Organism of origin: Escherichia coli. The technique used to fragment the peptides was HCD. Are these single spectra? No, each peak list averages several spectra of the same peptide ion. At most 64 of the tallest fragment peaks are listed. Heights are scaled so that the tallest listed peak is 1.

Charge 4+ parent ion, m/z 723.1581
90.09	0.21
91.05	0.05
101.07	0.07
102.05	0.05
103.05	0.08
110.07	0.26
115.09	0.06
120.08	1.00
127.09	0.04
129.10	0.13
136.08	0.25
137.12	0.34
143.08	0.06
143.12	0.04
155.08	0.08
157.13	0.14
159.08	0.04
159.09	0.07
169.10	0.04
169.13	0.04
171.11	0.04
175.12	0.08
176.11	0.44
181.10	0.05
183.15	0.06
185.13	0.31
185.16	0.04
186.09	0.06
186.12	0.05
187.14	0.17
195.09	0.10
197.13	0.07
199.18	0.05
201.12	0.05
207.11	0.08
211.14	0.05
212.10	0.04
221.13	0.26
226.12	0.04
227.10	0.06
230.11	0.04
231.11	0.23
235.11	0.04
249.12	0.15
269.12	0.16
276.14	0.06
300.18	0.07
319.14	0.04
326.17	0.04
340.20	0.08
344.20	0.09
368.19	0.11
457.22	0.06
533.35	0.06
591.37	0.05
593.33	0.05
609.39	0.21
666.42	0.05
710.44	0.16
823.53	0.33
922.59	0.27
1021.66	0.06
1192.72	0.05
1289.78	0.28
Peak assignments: 185.13 y1 +R[Label:13C(6)15N(4)], 609.39 y5, 710.44 y6 +T, 823.53 y7 +L, 922.59 y8 +V, 1021.66 y9 +V, 1192.72 y11 +GN, 1289.78 y12 +P, 249.12 b2 +FT, 231.11 b2-H2O, 344.20 b3-H2O, 221.13 a2, 115.09 internal AA-CO, 127.09 internal PG-CO, 143.08 internal AA, 155.08 internal PG, 159.08 internal AS, 195.09 internal HG, 207.11 internal SF-CO, 212.10 internal AAS-H2O, 230.11 internal AAS, 235.11 internal SF, 269.12 internal PGN, 300.18 internal YK[Label:13C(6)15N(2)], 319.14 internal FGN, 368.19 internal PGNV, 457.22 internal HGVY, 110.07 H immonium, 120.08 F immonium, 136.08 Y immonium
Match: FTIAASFGNVHGVYK[Label:13C(6)15N(2)]PGNVVLTPTILR[Label:13C(6)15N(4)] [strong]
Modifications: a heavy SILAC label on K15 and a heavy SILAC label on R27; Chemical formula: C122[13C]12H211N29[15N]6O35; Explained intensity: 63%